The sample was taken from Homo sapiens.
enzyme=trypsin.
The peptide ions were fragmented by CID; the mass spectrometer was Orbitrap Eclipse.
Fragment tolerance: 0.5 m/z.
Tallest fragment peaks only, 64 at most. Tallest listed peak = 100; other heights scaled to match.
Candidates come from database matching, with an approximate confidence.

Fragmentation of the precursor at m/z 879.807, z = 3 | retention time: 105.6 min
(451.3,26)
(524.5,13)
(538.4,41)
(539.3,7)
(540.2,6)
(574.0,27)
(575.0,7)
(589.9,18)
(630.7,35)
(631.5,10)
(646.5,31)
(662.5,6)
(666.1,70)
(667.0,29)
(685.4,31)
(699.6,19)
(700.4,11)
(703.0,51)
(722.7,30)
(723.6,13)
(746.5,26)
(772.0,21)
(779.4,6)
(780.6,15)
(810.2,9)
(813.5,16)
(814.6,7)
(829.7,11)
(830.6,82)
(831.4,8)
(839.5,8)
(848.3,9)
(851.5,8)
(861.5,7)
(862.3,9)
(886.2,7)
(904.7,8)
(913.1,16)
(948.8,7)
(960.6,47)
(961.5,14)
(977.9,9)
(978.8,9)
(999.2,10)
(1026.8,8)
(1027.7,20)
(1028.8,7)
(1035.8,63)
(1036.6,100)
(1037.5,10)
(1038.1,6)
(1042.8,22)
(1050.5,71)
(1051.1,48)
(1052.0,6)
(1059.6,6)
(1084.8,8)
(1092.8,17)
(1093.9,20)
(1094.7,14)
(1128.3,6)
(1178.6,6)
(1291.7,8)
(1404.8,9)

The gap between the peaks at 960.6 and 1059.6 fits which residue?
A residue mass of 99.1, that of valine (V), matches the observed gap of 99.0.

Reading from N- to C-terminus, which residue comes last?
Lysine, i.e. K.

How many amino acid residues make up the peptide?
Number of residues: 18.

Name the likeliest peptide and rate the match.
#1 [TMTpro]-DEVMGDNLLLSSVFQFSK[TMTpro] | 99%

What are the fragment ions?
y_1 +K[TMTpro]: 451.3
y_2 +S: 538.4
y_3 +F: 685.4
y_4 +Q: 813.5
y_5 +F: 960.6
y_6 +V: 1059.6
y_7²⁺ +S: 574.0
b_4: 779.4
b_8: 1178.6
b_8²⁺: 589.9
b_9 +L: 1291.7
b_9²⁺: 646.5
b_10 +L: 1404.8
b_10²⁺: 703.0
b_11²⁺ +S: 746.5
b_13²⁺ +SV: 839.5
b_14²⁺ +F: 913.1
b_16²⁺ +QF: 1050.5
b_13-H2O²⁺: 830.6
y_2 M+1: 539.3
y_4 M+1: 814.6
y_5 M+1: 961.5

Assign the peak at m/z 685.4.
m/z: 685.4 | Ion: y_3 | Description: the last 3 residues (FSK), charge 1+

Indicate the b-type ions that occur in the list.
b4, b8, b9, b10, b11, b13, b14 and b16.

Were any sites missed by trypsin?
Zero missed sites.

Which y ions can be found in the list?
y1, y2, y3, y4, y5, y6 and y7.